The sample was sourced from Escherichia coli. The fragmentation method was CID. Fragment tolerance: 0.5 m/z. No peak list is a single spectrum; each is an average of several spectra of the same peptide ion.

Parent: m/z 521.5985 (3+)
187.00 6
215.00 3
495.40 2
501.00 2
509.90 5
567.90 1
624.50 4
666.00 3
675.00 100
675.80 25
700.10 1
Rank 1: TITIRDESESHFK
Posterior probability: 0.90
Elemental formula: C67H107N19O24
Theoretical neutral mass: 1561.7736 Da
Share of listed intensity explained: 76%
Peak labels:
624.50 → y10^2
675.00 → y11^2
215.00 → b2
666.00 → y11-H2O^2
187.00 → a2